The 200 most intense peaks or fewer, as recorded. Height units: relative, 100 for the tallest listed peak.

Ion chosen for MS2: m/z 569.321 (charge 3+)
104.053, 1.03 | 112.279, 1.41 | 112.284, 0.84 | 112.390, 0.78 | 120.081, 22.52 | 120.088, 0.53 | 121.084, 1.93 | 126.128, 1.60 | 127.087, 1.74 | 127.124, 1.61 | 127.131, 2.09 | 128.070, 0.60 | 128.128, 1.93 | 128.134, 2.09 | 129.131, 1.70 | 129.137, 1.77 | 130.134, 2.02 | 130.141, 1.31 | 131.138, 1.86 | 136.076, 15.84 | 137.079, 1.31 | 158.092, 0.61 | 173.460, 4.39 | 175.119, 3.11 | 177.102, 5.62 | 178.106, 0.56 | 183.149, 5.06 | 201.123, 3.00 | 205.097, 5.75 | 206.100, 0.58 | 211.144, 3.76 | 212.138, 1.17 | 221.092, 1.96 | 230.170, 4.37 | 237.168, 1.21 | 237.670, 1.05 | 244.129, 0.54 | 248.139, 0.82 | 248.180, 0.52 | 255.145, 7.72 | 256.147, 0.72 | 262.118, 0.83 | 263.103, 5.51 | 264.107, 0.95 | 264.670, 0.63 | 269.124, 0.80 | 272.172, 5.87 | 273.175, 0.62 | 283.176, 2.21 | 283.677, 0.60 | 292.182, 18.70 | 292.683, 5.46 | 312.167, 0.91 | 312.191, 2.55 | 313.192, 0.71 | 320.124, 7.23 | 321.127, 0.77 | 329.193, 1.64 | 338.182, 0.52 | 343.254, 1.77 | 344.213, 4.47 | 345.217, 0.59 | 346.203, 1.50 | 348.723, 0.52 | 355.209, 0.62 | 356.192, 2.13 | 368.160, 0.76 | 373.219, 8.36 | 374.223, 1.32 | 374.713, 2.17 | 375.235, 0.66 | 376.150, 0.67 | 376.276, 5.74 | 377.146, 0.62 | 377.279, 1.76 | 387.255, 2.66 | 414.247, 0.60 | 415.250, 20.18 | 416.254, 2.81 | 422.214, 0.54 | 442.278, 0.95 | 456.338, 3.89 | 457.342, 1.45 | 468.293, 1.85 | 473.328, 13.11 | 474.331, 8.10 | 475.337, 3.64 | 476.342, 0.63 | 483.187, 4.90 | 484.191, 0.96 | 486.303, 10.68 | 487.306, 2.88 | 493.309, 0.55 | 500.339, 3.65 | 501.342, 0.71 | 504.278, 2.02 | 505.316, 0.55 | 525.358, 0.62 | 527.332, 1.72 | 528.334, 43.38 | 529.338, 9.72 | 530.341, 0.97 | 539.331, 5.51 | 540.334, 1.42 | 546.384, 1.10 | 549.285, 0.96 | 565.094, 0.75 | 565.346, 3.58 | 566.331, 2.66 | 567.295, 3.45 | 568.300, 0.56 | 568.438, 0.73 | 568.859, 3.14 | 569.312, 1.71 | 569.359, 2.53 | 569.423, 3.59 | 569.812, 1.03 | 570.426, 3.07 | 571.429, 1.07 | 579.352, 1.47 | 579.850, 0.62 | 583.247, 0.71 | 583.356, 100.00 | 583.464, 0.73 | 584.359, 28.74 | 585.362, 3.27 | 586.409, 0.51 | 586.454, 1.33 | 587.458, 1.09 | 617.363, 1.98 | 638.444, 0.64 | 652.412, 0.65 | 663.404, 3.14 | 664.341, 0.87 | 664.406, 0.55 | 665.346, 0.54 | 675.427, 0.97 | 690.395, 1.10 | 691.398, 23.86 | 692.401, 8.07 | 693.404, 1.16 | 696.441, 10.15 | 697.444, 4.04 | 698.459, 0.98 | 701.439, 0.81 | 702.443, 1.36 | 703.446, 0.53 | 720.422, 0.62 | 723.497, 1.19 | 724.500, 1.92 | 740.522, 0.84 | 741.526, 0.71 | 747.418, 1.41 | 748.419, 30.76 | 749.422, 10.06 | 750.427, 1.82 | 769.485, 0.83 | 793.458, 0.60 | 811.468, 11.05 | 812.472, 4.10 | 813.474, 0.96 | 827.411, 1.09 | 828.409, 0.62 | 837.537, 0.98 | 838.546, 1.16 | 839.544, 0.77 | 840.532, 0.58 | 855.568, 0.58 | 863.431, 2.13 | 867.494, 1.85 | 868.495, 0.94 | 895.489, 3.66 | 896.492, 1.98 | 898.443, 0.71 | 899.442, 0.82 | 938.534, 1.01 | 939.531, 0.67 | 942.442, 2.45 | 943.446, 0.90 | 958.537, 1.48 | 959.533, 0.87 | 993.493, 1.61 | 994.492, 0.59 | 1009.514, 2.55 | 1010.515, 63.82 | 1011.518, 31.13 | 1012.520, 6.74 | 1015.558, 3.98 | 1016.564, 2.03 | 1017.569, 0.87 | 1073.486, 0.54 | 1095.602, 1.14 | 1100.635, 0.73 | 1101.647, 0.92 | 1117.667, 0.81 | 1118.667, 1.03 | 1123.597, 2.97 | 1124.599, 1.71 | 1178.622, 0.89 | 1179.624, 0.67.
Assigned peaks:
mz,ion
175.119,y(1)+ +R
272.172,y(2)+ +P
373.219,y(3)+ +T
486.303,y(4)+ +L
583.356,y(5)+ +P
292.182,y(5)++
696.441,y(6)+ +I
348.723,y(6)++
811.468,y(7)+ +D
958.537,y(8)+ +F
1015.558,y(9)+ +G
1178.622,y(10)+ +Y
344.213,b(1)+ +[TMT6plex]-N
415.250,b(2)+ +A
528.334,b(3)+ +L
691.398,b(4)+ +Y
748.419,b(5)+ +G
895.489,b(6)+ +F
1010.515,b(7)+ +D
1123.597,b(8)+ +I
158.092,y(1)-NH3+
255.145,y(2)-NH3+
355.209,y(3)-H2O+
356.192,y(3)-NH3+
468.293,y(4)-H2O+
565.346,y(5)-H2O+
566.331,y(5)-NH3+
283.176,y(5)-H2O++
793.458,y(7)-H2O+
993.493,b(7)-NH3+
387.255,a(2)+
500.339,a(3)+
663.404,a(4)+
720.422,a(5)+
867.494,a(6)+
1095.602,a(8)+
177.102,int. GF-CO
183.149,int. IP-CO
205.097,int. GF
211.144,int. IP
221.092,int. YG
263.103,int. FD
312.191,int. PLT
320.124,int. GFD
368.160,int. YGF
483.187,int. YGFD
120.081,imm F
136.076,imm Y
230.170,cleaved tag
126.128,reporter
127.124,reporter
127.131,reporter
128.128,reporter
128.134,reporter
129.131,reporter
129.137,reporter
130.134,reporter
130.141,reporter
131.138,reporter
121.084,imm F iso1
137.079,imm Y iso1
178.106,int. GF-CO iso1
206.100,int. GF iso1
256.147,y(2)-NH3+ iso1
264.107,int. FD iso1
273.175,y(2)+ iso1
283.677,y(5)-H2O++ iso1
292.683,y(5)++ iso1
313.192,int. PLT iso1
321.127,int. GFD iso1
345.217,b(1)+ iso1
374.223,y(3)+ iso1
416.254,b(2)+ iso1
484.191,int. YGFD iso1
487.306,y(4)+ iso1
501.342,a(3)+ iso1
529.338,b(3)+ iso1
530.341,b(3)+ iso2
584.359,y(5)+ iso1
585.362,y(5)+ iso2
664.406,a(4)+ iso1
692.401,b(4)+ iso1
693.404,b(4)+ iso2
697.444,y(6)+ iso1
749.422,b(5)+ iso1
750.427,b(5)+ iso2
812.472,y(7)+ iso1
813.474,y(7)+ iso2
868.495,a(6)+ iso1
896.492,b(6)+ iso1
959.533,y(8)+ iso1
994.492,b(7)-NH3+ iso1
1011.518,b(7)+ iso1
1012.520,b(7)+ iso2
1016.564,y(9)+ iso1
1017.569,y(9)+ iso2
1124.599,b(8)+ iso1
1179.624,y(10)+ iso1
Best hit: [TMT6plex]-NALYGFDIPLTPR
How sure: 99%
Runners-up: none found
Monoisotopic mass: 1704.9402 Da | Protein match: EF-hand calcium-binding domain-containing protein 6 (EFCAB6, Q5THR3) | Residues: 874-886 | Species: Homo sapiens

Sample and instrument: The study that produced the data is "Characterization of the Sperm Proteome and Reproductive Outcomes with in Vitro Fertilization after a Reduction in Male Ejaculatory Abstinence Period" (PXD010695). Sample origin: Homo sapiens. Recorded for this sample: material: sperm from semen; clinical group: normal. The protein sample was treated with trypsin for digestion. The mass spectrometer used was Orbitrap Fusion, with HCD as the fragmentation method.